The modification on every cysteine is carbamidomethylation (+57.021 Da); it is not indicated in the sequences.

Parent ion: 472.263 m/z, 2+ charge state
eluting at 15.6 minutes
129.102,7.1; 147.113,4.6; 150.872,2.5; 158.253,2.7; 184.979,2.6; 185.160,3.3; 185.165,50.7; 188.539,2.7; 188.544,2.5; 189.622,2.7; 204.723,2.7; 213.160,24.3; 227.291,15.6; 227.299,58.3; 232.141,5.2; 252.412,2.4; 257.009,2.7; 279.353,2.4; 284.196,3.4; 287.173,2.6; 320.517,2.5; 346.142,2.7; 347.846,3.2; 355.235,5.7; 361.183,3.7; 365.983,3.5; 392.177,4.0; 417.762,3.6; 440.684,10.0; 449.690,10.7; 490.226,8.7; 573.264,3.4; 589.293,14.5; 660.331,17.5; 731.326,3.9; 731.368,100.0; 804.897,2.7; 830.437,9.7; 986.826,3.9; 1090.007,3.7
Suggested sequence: IVAAVEEGR (prob. 99%)
Modified residues: none
Theoretical neutral mass: 942.5134 Da
Intensity explained: 58%
Bond coverage: 7 of 8
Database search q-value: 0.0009
Precursor neutral mass: 942.511 Da
Specificity: one end was not made by the enzyme
Explained peaks:
- a2, 185.17
- b2, 213.16
- y2, 232.14
- b3, 284.20
- b4, 355.24
- y3, 361.18
- y4, 490.23
- y5, 589.29
- y6, 660.33
- y7, 731.37
- y8, 830.44

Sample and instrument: The sample under study is from Homo sapiens. Enzyme: trypsin. Setup: Orbitrap Exploris 480, HCD.